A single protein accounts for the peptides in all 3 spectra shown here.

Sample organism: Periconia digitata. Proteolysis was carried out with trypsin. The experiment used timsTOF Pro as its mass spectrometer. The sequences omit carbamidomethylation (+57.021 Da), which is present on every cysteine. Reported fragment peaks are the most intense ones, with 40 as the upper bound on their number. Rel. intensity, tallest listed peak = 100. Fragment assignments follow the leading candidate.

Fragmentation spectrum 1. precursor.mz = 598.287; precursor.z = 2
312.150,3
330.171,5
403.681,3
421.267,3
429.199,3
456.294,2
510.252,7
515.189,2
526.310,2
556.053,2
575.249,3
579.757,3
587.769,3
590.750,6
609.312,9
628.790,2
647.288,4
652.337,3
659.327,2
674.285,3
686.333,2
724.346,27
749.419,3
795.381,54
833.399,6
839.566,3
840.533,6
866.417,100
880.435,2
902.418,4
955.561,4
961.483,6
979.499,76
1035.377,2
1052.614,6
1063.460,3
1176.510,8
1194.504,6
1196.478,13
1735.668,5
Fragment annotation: y8+ 866.417, y9+ 979.499, y7+ 795.381, y6+ 724.346, y5+ 609.312, y4+ 510.252, y9-H2O+ 961.483, b8+ 833.399, b9-H2O+ 902.418, b3-H2O+ 312.150, b7+ 686.333
Sequence: SELAADVFSEK, 99%

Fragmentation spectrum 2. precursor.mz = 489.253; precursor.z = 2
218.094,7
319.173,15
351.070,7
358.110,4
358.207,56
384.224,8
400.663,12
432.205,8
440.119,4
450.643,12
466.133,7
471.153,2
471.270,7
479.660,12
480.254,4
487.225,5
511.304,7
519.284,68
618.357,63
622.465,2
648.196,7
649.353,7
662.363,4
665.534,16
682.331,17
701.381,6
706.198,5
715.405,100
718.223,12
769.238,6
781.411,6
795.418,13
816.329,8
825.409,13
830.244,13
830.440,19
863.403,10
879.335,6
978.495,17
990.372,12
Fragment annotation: y7+ 715.405, y5+ 519.284, y6+ 618.357, y7++ 358.207, y8+ 830.440, y3+ 319.173, prec-H2O++ 480.254
Sequence: FDPVSIGSR, 99%

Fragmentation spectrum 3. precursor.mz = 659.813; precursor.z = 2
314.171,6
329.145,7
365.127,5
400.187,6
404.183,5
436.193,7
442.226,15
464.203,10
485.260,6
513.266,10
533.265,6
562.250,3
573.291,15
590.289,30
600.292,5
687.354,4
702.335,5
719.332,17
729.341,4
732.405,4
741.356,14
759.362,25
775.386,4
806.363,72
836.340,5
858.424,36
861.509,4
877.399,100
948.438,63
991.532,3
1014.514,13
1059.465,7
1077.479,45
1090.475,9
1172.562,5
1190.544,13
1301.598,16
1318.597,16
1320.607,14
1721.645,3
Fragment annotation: y8+ 877.399, y7+ 806.363, y9+ 948.438, y10+ 1077.479, y5+ 590.289, y6+ 719.332, b5+ 442.226, b6+ 513.266, y10-H2O+ 1059.465, y4+ 533.265, internal-AIE 314.171, y11-H2O+ 1172.562, b7+ 600.292, b8+ 729.341
Sequence: GAIEAASEGYLTH, 99%

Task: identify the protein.
PNPLA domain-containing protein (PDIGIT_LOCUS15570, A0A9W4XS86).

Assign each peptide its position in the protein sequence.
SELAADVFSEK (96-106), FDPVSIGSR (200-208), GAIEAASEGYLTH (319-331).

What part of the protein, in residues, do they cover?
The coverage comes to 33 of 1061 residues, or 3%.